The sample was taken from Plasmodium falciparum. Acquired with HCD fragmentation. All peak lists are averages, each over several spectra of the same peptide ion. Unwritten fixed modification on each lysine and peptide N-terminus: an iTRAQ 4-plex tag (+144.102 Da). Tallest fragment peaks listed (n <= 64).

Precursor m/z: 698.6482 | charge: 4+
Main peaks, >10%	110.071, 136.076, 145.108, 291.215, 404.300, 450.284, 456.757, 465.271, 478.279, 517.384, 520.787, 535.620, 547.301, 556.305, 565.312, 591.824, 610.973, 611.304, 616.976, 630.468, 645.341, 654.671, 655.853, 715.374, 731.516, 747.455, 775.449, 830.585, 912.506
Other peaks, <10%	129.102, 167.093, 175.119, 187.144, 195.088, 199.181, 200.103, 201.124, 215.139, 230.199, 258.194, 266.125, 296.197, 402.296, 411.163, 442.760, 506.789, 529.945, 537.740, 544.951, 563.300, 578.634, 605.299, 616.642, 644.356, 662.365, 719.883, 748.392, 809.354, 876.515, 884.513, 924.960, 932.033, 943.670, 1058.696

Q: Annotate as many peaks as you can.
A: 291.215 -> y1 +K, 404.300 -> y2 +L, 517.384 -> y3 +L, 630.468 -> y4 +L, 731.516 -> y5 +T, 830.585 -> y6 +V, 943.670 -> y7 +I, 1058.696 -> y8 +D, 876.515 -> y15++, 258.194 -> b1 +L, 478.279 -> b3 +GY, 565.312 -> b4 +S, 662.365 -> b5 +P, 775.449 -> b6 +L, 912.506 -> b7 +H, 456.757 -> b7++, 520.787 -> b8++ +Q, 556.305 -> b9++ +A, 591.824 -> b10++ +A, 655.853 -> b11++ +Q, 719.883 -> b12++ +Q, 748.392 -> b13++ +G, 544.951 -> b14+++ +H, 578.634 -> b15+++ +T, 924.960 -> b16++ +D, 616.976 -> b16+++, 654.671 -> b17+++ +I, 932.033 -> y16-NH3++, 547.301 -> b4-H2O, 644.356 -> b5-H2O, 230.199 -> a1, 450.284 -> a3, 747.455 -> a6, 884.513 -> a7, 167.093 -> internal GH-CO, 187.144 -> internal TL-CO, 195.088 -> internal GH, 200.103 -> internal QA, 201.124 -> internal VT, 215.139 -> internal TL, 266.125 -> internal HQ, 411.163 -> internal GHTD, 110.071 -> immonium H, 136.076 -> immonium Y, 145.108 -> cleaved tag

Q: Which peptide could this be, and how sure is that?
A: LGYSPLHQAAQQGHTDIVTLLLK
Reliability: 99%
Lower-ranked matches: none